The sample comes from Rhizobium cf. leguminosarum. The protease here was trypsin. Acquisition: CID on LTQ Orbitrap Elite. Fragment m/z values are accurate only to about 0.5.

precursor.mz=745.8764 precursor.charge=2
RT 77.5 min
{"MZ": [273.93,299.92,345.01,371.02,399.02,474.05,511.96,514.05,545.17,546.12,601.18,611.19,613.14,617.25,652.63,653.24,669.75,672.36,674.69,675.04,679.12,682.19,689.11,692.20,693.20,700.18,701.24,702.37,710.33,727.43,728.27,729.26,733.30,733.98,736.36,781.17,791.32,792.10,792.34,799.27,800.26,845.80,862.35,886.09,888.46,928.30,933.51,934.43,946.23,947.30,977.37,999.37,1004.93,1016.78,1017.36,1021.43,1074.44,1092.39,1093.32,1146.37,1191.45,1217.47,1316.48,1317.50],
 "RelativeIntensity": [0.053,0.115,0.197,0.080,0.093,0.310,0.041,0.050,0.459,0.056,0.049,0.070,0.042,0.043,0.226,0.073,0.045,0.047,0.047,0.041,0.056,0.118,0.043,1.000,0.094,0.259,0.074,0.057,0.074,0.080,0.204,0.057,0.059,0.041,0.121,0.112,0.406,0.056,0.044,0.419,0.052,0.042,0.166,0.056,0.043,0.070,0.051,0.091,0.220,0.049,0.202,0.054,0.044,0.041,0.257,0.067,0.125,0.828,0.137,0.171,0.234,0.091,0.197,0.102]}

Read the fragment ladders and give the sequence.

The precursor has m/z 745.8764 and charge 2+, which gives a neutral mass of 1489.738 Da.

y series (read from the C-terminus; start 19.018, water plus a proton):
y2 273.93: +254.91 = possibly R + V (order not shown)
y3 345.01: +71.08 = A
y4 474.05: +129.04 = E
y5 545.17: +71.12 = A
y6 692.20: +147.03 = F
y7 791.32: +99.12 = V
y8 862.35: +71.03 = A
y9 977.37: +115.02 = D
y10 1092.39: +115.02 = D
y11 1191.45: +99.06 = V
Subtracting the last y ion from MH+: 299.30 = possibly L/I + W (order not shown)

b fragments, read from the N-terminus, starting with one proton (1.007):
b(n) 299.92: +298.91 = possibly L/I + W (order not shown)
b(n) 399.02: +99.10 = V
b(n) 514.05: +115.03 = D
b(n) 700.18: +186.13 = possibly W, or A + D, or E + G, or S + V (order not shown)
b(n) 799.27: +99.09 = V
b(n) 946.23: +146.96 = F
b(n) 1017.36: +71.13 = A
b(n) 1146.37: +129.01 = E
b(n) 1217.47: +71.10 = A
b(n) 1316.48: +99.01 = V
From the end of the b ladder to the whole peptide (MH+, less water): 156.25 = R

Putting the steps together: {298.91}VDDAVFAEAVR. This is not a full sequence.

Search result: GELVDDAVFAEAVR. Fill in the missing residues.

298.91: GEL, 299.148 by calculation
The whole peptide comes to 1489.741 Da, against 1489.738 measured.

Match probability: 0.99
Assignments: y(6) at 692.20 | y(10) at 1092.39 | y(5) at 545.17 | b(8) at 799.27 | y(7) at 791.32 | y(4) at 474.05 | b(7) at 700.18 | b(10) at 1017.36 | y(11) at 1191.45 | y(12)^2 at 652.63 | b(9) at 946.23 | y(9) at 977.37 | b(13) at 1316.48 | y(3) at 345.01 | b(11) at 1146.37 | y(8) at 862.35 | y(10) iso1 at 1093.32 | y(10)-H2O at 1074.44 | b(7)-H2O at 682.19 | b(3) at 299.92 | b(8)-H2O at 781.17 | b(13) iso1 at 1317.50 | y(6) iso1 at 693.20 | b(4) at 399.02 | b(12) at 1217.47 | a(4) at 371.02 | b(7) iso1 at 701.24 | b(6)-H2O at 611.19 | b(9)-H2O at 928.30 | y(5) iso1 at 546.12 | b(10)-H2O at 999.37 | y(2) at 273.93 | b(8) iso1 at 800.26 | b(5) at 514.05 | a(6) at 601.18 | b(9) iso1 at 947.30